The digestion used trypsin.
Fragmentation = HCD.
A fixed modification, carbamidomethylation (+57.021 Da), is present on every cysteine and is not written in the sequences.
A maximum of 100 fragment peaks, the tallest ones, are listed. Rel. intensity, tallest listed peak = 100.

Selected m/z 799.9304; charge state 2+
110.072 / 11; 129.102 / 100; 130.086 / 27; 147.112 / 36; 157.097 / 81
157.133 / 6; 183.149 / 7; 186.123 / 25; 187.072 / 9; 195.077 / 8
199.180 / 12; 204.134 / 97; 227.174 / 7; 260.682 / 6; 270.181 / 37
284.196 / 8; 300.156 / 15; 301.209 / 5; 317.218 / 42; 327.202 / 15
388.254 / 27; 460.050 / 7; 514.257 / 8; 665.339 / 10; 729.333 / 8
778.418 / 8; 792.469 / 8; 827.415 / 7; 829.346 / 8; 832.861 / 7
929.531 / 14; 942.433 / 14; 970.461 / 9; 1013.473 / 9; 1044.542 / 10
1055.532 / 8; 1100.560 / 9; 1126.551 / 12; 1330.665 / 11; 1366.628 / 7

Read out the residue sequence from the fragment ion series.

With a charge of 2+, the precursor at m/z 799.9304 amounts to 1597.846 Da as a neutral molecule.

Reading the y ions from the C-terminus, with water plus a proton (19.018) as the start:
y1 147.112: +128.094 = K
y2 204.134: +57.022 = G
y3 317.218: +113.084 = L/I
y4 388.254: +71.036 = A
y 792.469: +404.215 = a gap that this step does not resolve
y 929.531: +137.062 = H
y 1044.542: +115.011 = D
From the last y ion to the intact peptide (MH+): 554.31 = a gap that this step does not resolve

b series (read from the N-terminus; start 1.007, a proton):
b 157.097: +156.090 = tentatively R, or G + V, order unknown
b 270.181: +113.084 = L/I
b 327.202: +57.021 = G
b 970.461: +643.259 = a gap that this step does not resolve

Given the precursor mass, the b ion at 327.202 and the y ion at 1044.542 break bonds that are 228.12 apart: tentatively D + L/I, or E + V, order unknown
Given the precursor mass, the b ion at 970.461 and the y ion at 792.469 break bonds that are 163.07 apart: Y
Given the precursor mass, the b ion at 970.461 and the y ion at 388.254 break bonds that are 241.15 apart: tentatively L/I + Q, order unknown

The steps fix [gap 156.090]LG[gap 228.12]DHY[gap 241.15]ALGK, where a mass stands for residues that they leave open. Mass does not tell L from I, so L stands for either.

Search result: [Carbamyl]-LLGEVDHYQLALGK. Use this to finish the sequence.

- [Carbamyl]-L: calculated 156.090, observed 156.090
- EV: calculated 228.111, observed 228.12
- QL: calculated 241.143, observed 241.15
Whole peptide: calculated 1597.846 Da, measured 1597.846.

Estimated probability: 99%
Marked peaks: 147.112 (y1), 204.134 (y2), 317.218 (y3), 388.254 (y4), 792.469 (y7), 929.531 (y8), 1044.542 (y9), 665.339 (y12(2+)), 157.097 (b1), 270.181 (b2), 327.202 (b3), 970.461 (b8), 130.086 (y1-17), 186.123 (y2-18), 514.257 (y9-17(2+)), 129.102 (a1), 187.072 (int. GE), 300.156 (int. LGE), 110.072 (immonium H)